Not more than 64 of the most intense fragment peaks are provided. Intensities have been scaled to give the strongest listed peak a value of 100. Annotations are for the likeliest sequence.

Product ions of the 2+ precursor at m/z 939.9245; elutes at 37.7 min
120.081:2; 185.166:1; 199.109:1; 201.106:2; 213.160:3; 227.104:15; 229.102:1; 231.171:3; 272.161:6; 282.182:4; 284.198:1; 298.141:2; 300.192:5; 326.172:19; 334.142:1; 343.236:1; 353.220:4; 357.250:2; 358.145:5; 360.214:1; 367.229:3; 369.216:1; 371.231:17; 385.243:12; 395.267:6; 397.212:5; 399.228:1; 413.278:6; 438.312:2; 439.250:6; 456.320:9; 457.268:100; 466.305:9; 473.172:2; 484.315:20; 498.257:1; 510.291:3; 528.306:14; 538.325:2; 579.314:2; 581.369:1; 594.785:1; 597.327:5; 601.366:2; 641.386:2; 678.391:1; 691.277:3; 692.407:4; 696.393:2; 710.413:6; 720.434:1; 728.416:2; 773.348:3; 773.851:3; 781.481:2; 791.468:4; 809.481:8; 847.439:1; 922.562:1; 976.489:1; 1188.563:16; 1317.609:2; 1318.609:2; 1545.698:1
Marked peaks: 1188.563 (y10); 691.277 (b6); 773.851 (y13 2+ isotope); 773.348 (y13 2+); 120.081 (immonium F); 601.366 (y5); 1318.609 (y11 isotope); 1317.609 (y11); 201.106 (b2-H2O); 334.142 (b3); 976.489 (y8); 847.439 (y7); 594.785 (y10 2+); 1545.698 (y13)
First choice: FADPMEPDEMDALIER, probability 0.90
Formula: C80H123N19O29S2
Intensity explained: 11%
Source protein: Energy-dependent translational throttle protein EttA (ettA, Q728L7)
Neutral mass: 1877.834 Da
Residues the ladder does not order: F1-D3, P4-M5, P7-D8, M10-D11, A12-R16

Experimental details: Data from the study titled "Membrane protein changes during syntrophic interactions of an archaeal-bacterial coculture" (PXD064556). The study's record names Nitratidesulfovibrio vulgaris str. Hildenborough and Methanococcus maripaludis S2. Experimental condition: material: whole cells; medium: CCMA medium, anaerobic, 37 °C; time: stationary phase. Proteins were cut into peptides with trypsin. Run on Orbitrap Exploris 480, fragmented with HCD.